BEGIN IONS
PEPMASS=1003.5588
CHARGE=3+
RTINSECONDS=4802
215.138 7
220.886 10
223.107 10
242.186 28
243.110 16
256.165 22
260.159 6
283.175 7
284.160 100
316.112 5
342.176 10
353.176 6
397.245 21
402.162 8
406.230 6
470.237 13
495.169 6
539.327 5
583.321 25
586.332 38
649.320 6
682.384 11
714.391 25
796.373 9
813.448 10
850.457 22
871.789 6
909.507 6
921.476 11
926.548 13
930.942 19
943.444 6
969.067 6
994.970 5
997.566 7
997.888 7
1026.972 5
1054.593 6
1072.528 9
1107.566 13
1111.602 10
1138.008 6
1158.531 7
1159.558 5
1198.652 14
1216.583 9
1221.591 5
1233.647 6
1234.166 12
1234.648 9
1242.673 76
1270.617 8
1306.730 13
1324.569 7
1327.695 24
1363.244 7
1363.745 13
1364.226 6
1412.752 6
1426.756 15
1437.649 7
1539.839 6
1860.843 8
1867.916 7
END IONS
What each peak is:
| m/z | ion |
|---|---|
| 256.17 | a(3) |
| 284.16 | b(3) |
| 397.25 | b(4) |
| 406.23 | y(4) |
| 969.07 | b(19)++ |
| 997.57 | precursor-H2O+++ |
| 997.89 | precursor-NH3+++ |
| 1072.53 | y(11) |
| 1159.56 | y(12) |
| 1216.58 | y(13) |
| 1233.65 | y(25)-H2O++ |
| 1234.17 | y(25)-NH3++ |
| 1242.67 | y(25)++ |
| 1306.73 | y(26)++ |
| 1363.24 | y(27)++ |
| 1363.75 | y(27)++ M+1 |
Peptide candidates:
* (ac)-AAVLKPVLLGLRDAPVHGSPTGPGAWTASK: tentative

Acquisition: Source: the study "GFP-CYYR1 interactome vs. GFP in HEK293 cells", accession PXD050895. The sample derives from Homo sapiens. Sample conditions: strain: HEK293; material: cell lysate; extract: GFP-Trap affinity pull-down. The protein sample was treated with trypsin for digestion. Run on Q Exactive HF-X, fragmented with HCD.